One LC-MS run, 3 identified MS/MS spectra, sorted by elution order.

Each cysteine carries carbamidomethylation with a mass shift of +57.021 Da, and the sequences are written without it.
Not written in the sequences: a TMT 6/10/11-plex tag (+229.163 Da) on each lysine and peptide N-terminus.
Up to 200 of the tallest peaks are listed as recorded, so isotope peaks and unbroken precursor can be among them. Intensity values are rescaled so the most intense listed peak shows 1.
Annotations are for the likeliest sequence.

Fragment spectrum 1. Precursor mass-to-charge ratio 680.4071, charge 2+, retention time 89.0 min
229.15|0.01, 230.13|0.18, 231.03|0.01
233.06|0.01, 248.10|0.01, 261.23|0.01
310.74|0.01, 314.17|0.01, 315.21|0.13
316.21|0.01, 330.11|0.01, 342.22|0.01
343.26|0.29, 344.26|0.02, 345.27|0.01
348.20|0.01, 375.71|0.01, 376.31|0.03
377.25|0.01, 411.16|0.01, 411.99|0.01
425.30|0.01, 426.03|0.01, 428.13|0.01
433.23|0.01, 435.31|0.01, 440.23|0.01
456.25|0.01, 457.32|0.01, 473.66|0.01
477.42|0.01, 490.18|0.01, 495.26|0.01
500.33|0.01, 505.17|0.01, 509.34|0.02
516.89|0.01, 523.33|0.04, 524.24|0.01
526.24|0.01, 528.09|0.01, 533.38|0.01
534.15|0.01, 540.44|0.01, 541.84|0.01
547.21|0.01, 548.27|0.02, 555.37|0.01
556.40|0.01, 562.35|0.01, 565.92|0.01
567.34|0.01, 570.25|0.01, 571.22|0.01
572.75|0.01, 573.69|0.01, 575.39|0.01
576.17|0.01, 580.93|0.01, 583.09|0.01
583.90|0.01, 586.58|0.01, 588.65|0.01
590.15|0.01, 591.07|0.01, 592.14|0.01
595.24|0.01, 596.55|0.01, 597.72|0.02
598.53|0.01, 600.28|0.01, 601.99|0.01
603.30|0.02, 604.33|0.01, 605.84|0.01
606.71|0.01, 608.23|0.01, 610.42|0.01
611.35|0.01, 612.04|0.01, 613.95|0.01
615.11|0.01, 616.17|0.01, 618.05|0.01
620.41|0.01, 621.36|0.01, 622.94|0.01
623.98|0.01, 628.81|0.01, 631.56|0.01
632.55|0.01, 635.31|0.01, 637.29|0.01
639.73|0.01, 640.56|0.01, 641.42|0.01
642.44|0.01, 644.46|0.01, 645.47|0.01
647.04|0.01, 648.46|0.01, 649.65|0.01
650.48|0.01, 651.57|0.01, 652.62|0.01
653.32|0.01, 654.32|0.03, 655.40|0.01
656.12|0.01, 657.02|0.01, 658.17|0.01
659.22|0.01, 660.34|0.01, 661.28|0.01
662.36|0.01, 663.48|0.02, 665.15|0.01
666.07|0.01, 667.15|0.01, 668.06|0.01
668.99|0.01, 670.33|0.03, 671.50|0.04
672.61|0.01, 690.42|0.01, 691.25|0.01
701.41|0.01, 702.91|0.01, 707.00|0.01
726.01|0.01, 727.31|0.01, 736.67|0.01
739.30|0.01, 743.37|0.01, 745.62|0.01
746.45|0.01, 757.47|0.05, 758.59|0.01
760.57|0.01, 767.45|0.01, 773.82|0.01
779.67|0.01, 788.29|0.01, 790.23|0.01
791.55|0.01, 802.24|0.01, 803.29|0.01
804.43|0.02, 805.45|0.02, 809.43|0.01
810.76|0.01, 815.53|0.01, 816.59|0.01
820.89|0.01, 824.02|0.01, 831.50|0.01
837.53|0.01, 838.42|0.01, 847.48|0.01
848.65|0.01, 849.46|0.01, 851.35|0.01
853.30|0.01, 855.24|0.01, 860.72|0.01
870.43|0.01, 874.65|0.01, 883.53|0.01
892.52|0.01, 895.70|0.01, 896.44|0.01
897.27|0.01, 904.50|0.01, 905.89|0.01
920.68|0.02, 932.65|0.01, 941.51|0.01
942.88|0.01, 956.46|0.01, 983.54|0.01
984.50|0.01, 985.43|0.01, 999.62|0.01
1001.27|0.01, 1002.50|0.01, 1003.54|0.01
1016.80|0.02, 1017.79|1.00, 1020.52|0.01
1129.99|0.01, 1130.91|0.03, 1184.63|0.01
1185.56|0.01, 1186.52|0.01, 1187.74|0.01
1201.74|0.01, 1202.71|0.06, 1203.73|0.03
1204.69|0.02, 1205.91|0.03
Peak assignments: y1 +K 376.31, y2 +F 523.33, y3 +F 670.33, y4 +S 757.47, y5 +Y 920.68, y6 +P 1017.79, y6^2+ 509.34, b1 +I 343.26, a1 315.21, prec-H2O^2+ 671.50, y1 M+1 377.25, y2 M+1 524.24, y4 M+1 758.59
Suggested sequence: IPYSFFK
Probability correct: 99%

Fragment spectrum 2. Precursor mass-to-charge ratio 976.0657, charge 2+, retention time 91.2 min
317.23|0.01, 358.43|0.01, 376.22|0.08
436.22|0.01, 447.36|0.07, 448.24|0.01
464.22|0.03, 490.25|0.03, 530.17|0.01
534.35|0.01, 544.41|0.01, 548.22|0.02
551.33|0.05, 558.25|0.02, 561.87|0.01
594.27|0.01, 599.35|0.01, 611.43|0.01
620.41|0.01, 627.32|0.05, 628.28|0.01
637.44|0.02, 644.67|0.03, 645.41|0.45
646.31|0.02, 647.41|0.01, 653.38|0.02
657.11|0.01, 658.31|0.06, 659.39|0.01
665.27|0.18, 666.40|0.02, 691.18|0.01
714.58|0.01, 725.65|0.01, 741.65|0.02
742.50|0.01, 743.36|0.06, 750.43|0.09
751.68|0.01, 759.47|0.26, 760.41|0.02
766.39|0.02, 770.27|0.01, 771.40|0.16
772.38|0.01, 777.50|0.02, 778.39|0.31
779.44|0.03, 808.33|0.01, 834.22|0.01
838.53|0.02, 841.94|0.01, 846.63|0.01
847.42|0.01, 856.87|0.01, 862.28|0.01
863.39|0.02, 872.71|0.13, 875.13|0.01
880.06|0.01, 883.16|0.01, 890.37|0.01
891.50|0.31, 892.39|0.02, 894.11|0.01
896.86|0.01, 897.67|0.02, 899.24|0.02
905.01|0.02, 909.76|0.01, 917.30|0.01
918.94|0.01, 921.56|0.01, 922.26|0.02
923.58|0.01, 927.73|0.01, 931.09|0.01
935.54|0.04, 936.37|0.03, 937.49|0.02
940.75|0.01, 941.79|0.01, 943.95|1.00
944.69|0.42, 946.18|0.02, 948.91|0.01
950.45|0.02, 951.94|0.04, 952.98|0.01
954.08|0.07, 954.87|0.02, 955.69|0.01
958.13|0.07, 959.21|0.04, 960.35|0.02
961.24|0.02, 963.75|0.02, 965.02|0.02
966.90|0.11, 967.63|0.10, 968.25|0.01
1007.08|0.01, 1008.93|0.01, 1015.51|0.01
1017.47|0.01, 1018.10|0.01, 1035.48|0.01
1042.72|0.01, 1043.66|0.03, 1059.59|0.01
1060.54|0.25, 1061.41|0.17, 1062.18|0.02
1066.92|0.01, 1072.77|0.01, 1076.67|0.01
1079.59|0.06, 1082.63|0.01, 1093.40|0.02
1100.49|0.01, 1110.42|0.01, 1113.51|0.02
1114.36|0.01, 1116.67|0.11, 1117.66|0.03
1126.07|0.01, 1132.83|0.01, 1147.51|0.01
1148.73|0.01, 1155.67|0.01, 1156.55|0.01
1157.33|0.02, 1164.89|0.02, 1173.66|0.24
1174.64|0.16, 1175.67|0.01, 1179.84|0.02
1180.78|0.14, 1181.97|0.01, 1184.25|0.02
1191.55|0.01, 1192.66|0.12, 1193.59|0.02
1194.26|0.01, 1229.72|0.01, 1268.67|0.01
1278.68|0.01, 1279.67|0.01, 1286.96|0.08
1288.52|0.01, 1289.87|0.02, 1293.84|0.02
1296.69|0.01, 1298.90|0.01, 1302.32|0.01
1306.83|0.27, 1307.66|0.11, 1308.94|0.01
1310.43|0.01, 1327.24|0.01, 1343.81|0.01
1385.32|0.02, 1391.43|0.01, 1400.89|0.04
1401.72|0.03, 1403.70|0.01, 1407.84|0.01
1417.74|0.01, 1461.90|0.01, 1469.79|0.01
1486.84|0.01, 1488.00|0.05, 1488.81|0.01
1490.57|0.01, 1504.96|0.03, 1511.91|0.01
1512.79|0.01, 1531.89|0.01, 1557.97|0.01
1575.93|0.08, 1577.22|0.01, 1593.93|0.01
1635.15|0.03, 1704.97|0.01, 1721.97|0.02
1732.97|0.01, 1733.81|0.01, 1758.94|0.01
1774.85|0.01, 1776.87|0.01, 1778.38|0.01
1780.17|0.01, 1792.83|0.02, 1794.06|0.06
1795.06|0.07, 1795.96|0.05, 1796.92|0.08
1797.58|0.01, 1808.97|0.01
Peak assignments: y1 +K 376.22, y2 +A 447.36, y4 +PT 645.41, y5 +N 759.47, y6 +L 872.71, y8 +ST 1060.54, y9 +I 1173.66, y11 +NI 1400.89, y12 +S 1488.00, b2 +SF 464.22, b3 +S 551.33, b4 +N 665.27, b5 +I 778.39, b6 +I 891.50, b8 +ST 1079.59, b9 +L 1192.66, b10 +N 1306.83, b13 +PTA 1575.93, y4-H2O 627.32, y8-NH3 1043.66, a5 750.43, prec-H2O^2+ 966.90, y2 M+1 448.24, y4-H2O M+1 628.28, y4 M+1 646.31, b4 M+1 666.40, b5 M+1 779.44, b6 M+1 892.39, y8 M+1 1061.41, b9 M+1 1193.59, b10 M+1 1307.66, y11 M+1 1401.72, y12 M+1 1488.81
Suggested sequence: SFSNIISTLNPTAK
Probability correct: 99%

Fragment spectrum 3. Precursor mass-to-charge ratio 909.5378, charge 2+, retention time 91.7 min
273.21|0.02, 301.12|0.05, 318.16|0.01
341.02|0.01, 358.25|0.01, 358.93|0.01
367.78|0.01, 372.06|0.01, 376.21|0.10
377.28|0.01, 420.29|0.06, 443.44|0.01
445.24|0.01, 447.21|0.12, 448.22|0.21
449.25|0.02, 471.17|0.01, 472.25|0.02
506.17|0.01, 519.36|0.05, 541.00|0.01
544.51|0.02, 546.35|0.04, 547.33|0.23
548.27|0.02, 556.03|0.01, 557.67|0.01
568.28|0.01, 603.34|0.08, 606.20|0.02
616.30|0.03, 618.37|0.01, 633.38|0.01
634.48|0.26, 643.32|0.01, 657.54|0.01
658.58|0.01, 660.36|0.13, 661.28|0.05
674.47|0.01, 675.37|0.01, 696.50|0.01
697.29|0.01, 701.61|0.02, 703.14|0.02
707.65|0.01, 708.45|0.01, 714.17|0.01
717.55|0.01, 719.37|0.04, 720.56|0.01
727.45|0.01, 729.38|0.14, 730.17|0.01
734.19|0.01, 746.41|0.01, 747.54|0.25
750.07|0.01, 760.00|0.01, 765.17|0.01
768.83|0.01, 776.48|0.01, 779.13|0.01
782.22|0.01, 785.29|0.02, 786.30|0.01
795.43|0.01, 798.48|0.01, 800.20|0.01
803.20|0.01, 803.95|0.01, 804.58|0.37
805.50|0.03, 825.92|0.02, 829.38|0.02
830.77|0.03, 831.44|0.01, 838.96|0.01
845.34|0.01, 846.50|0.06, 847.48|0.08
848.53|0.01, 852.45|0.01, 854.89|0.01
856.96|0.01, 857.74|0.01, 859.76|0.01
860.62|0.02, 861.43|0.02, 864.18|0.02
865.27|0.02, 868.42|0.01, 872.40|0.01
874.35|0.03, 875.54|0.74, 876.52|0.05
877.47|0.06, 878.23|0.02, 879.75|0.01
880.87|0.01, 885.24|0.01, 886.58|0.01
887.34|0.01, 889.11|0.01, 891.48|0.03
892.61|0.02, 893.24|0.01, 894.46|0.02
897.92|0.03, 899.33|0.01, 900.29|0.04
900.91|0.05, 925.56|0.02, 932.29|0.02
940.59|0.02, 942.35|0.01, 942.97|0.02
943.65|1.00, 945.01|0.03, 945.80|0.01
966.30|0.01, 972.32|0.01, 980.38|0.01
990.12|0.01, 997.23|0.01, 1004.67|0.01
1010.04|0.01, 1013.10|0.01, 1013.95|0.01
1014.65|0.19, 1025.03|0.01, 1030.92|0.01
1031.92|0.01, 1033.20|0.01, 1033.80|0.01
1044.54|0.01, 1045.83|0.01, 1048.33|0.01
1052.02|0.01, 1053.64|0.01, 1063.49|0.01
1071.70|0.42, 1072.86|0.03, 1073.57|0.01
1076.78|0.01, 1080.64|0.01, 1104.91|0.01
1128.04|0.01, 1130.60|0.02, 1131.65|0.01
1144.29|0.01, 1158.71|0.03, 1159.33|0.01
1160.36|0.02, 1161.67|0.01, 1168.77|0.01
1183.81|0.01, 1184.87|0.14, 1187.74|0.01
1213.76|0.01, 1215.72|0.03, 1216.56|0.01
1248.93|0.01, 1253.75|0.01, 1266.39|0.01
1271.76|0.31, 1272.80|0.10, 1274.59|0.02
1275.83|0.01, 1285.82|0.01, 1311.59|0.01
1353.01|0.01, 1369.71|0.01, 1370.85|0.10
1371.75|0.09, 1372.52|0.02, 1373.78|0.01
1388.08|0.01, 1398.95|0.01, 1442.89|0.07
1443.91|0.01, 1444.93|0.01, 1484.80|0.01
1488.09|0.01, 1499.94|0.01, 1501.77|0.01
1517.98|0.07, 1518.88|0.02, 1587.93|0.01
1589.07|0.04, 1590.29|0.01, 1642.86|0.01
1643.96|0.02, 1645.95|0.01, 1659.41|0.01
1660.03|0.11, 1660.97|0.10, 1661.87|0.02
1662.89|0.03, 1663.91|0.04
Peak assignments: y1 +K 376.21, y2 +A 447.21, y3 +V 546.35, y4 +G 603.34, y5 +G 660.36, y6 +W 846.50, y7 +P 943.65, y8 +A 1014.65, y9 +G 1071.70, y10 +L 1184.87, y11 +S 1271.76, y12 +V 1370.85, y13 +F 1517.98, b1 +A 301.12, b2 +F 448.22, b3 +V 547.33, b4 +S 634.48, b5 +L 747.54, b6 +G 804.58, b7 +A 875.54, b9 +PW 1158.71, b10 +G 1215.72, b11 +G 1272.80, b13 +VA 1442.89, y7-H2O 925.56, b4-H2O 616.30, b5-H2O 729.38, a1 273.21, a2 420.29, a3 519.36, a7 847.48, y1 M+1 377.28, b2 M+1 449.25, b3 M+1 548.27, y5 M+1 661.28, b6 M+1 805.50, b7 M+1 876.52, y9 M+1 1072.86, b10 M+1 1216.56, b13 M+1 1443.91, y13 M+1 1518.88
Suggested sequence: AFVSLGAPWGGVAK
Probability correct: 99%

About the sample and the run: The specimen is from Homo sapiens. Exploratory study of the host proteome in bronchoalveolar lavage fluid supernatant from tuberculosis patients, comparing active pretreatment TB cases with clinically cured patients at the end of standard 6-month therapy (one of whom later relapsed). All ten patient samples were multiplexed in a single TMT 10-plex set and fractionated into 10 fractions before LC-MS. Sample details: material: bronchoalveolar lavage fluid supernatant; mixed groups: active TB pretreatment and end of treatment in one TMT set; extract: albumin and IgG depleted, C18 StageTip fractionated peptides; fraction: fraction 9. Digest: trypsin. The peptide ions were fragmented by CID; the mass spectrometer was Orbitrap Fusion Lumos. Fragment tolerance: 0.5 m/z.